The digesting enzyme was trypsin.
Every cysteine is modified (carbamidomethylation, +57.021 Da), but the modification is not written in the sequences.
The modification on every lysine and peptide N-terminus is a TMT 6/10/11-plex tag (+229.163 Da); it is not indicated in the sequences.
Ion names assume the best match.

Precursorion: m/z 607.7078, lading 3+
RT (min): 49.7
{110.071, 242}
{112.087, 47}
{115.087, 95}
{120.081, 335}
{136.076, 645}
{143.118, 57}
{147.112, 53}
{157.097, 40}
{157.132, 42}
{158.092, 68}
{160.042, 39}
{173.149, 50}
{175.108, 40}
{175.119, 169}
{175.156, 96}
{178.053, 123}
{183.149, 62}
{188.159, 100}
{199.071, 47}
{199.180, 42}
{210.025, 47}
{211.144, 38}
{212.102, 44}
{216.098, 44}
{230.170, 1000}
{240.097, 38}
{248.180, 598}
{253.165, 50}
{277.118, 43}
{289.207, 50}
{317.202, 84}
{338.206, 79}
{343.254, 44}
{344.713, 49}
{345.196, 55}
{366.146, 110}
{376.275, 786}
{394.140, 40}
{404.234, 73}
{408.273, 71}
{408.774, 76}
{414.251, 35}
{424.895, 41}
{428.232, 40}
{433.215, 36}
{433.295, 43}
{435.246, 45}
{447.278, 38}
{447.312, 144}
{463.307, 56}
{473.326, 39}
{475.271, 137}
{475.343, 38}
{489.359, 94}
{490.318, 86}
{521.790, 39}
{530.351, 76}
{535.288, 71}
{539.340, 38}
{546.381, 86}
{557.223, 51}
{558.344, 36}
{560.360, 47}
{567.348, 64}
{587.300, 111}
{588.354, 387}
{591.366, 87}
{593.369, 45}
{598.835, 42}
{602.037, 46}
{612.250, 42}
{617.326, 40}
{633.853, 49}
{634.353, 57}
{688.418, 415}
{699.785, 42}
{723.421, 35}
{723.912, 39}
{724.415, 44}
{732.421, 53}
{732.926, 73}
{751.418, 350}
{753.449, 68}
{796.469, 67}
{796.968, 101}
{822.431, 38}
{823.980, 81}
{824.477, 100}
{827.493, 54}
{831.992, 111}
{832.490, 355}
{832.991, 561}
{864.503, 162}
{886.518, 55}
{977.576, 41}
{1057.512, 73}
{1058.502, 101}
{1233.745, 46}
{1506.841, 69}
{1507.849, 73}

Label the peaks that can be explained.
y(1) +K (376.275), y(2) +N (490.318), y(3) +T (591.366), y(4) +P (688.418), y(4)++ (344.713), y(8) (1233.745), b(1) +S (317.202), b(2) +S (404.234), b(3) +A (475.271), b(4) +I (588.354), b(5) +Y (751.418), b(6) +L (864.503), b(8)++ +LR (567.348), b(11)++ +PTN (723.421), y(5)-NH3 (827.493), y(5)-NH3++ (414.251), b(8)-H2O++ (558.344), a(1) (289.207), a(3) (447.278), a(4) (560.360), imm. R-NH3 (112.087), imm. Y (136.076), cleaved tag (230.170)

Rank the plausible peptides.
SSAIYLLRPTNK 0.99